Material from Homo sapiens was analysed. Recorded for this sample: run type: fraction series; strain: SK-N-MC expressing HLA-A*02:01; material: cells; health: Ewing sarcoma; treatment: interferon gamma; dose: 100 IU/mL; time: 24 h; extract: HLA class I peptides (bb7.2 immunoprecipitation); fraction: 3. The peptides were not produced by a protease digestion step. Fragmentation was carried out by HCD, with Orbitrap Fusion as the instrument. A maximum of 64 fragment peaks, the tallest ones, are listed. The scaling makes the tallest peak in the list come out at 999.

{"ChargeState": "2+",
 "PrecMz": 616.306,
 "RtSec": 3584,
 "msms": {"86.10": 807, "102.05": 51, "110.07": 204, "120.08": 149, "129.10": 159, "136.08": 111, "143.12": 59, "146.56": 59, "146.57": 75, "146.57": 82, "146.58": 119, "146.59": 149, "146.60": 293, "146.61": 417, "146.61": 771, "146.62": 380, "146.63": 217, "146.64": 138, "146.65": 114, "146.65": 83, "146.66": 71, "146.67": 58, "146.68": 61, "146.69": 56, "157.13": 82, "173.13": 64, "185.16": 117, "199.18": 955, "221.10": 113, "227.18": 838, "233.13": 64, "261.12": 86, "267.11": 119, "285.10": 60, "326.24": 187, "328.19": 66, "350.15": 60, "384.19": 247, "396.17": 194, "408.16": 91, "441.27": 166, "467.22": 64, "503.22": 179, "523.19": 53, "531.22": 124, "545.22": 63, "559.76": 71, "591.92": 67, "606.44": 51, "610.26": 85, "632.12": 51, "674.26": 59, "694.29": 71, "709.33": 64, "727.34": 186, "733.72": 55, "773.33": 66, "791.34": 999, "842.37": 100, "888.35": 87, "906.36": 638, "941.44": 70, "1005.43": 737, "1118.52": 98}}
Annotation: 86.10 -> immonium L/I, 102.05 -> immonium E, 110.07 -> immonium H, 136.08 -> immonium Y, 199.18 -> a2, 227.18 -> b2, 233.13 -> int PY-CO, 261.12 -> int PY, 267.11 -> int HE, 285.10 -> int M[Oxidation]H, 326.24 -> b3, 328.19 -> int LVD, 384.19 -> y3, 396.17 -> y6 2+, 408.16 -> int PYM[Oxidation], 441.27 -> b4, 467.22 -> y4-CH4SO, 503.22 -> y8 2+, 523.19 -> int DPYM[Oxidation], 531.22 -> y4, 545.22 -> int PYM[Oxidation]H, 559.76 -> y9 2+, 674.26 -> int PYM[Oxidation]HE, 694.29 -> y5, 727.34 -> y6-CH4SO, 773.33 -> y6-H2O, 791.34 -> y6, 842.37 -> y7-CH4SO, 888.35 -> y7-H2O, 906.36 -> y7, 941.44 -> y8-CH4SO, 1005.43 -> y8, 1118.52 -> y9
Top candidate: ILVDPYM[Oxidation]HEV
Confidence: 0.99
Chemical formula: C56H86N12O17S; Calculated monoisotopic mass: 1230.5955 Da; Cleavages seen: 7 of 9; Organism: Homo sapiens; Observed mass: 1230.597 Da; Residues whose order the peaks leave open: H8-V10